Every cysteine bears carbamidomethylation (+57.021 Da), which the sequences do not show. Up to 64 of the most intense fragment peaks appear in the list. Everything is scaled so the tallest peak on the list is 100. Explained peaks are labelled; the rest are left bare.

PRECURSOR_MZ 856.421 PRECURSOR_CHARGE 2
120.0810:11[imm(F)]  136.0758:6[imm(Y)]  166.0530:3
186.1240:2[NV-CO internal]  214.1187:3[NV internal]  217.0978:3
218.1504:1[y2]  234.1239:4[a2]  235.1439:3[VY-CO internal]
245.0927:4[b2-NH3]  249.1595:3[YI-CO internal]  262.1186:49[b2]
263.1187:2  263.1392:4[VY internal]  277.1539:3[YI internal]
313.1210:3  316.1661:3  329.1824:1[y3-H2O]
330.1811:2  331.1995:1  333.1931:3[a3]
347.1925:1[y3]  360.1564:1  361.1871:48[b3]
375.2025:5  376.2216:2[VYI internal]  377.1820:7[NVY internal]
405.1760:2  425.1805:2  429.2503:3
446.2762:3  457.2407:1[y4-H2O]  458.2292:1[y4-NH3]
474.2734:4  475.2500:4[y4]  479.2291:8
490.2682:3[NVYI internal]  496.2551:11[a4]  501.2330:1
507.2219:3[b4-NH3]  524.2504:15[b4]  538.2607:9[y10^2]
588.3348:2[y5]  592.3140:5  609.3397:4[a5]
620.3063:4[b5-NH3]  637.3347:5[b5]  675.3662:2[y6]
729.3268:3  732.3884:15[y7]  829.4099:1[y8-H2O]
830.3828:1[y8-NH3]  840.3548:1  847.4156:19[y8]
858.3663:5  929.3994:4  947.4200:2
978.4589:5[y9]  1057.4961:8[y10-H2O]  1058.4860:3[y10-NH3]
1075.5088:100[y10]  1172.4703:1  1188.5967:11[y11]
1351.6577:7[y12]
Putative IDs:
1. FNVYIPMDGSLQEAK (0.99)
PTMs: none
Elemental formula: C77H118N18O24S
Calculated mass: 1710.8287 Da
Bond coverage: 12 of 14
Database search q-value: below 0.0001
Precursor neutral mass: 1710.827 Da
Stretches of unproven order: F1-N2, A14-K15

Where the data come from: In terms of species, the sample is from Methylocystis hydrogenophila. enzyme=trypsin. Acquisition was done on Q Exactive.